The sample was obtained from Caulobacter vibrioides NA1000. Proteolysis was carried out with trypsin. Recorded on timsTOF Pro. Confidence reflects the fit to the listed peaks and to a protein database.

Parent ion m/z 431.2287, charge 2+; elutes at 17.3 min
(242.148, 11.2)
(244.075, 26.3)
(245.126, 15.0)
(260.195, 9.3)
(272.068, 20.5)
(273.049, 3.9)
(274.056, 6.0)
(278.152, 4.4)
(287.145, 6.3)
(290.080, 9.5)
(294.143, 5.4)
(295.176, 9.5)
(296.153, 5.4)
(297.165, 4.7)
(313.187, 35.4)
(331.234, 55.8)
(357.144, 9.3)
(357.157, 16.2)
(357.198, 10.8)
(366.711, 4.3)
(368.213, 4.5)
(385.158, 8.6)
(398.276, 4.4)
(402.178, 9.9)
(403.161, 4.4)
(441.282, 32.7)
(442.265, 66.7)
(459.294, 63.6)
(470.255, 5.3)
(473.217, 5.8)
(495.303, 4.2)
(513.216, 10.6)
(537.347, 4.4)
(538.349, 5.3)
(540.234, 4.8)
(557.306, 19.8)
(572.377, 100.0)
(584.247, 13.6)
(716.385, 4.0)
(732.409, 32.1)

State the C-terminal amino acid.
It is lysine (K).

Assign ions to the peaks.
y2 +IK 260.195 | y3 +A 331.234 | y4 +Q 459.294 | y5 +I 572.377 | y6 +C[+57.0215] 732.409 | y6(2+) 366.711 | b2 +EC[+57.0215] 290.080 | b3 +I 403.161 | y4-H2O 441.282 | y4-NH3 442.265 | b2-H2O 272.068 | b3-H2O 385.158 | b4-H2O 513.216 | b5-H2O 584.247 | int. IQ 242.148 | int. IQA 313.187 | int. C[+57.0215]IQ 402.178 | int. C[+57.0215]IQA 473.217

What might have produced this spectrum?
EC[+57.0215]IQAIK
Posterior probability: 0.99

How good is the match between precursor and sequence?
Expected m/z 431.2286; deviation +0.3 ppm.

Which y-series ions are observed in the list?
y2, y3, y4, y5 and y6.

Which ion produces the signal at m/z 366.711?
The ion at m/z 366.711 is y6(2+), corresponding to the last 6 residues (CIQAIK), charge 2+.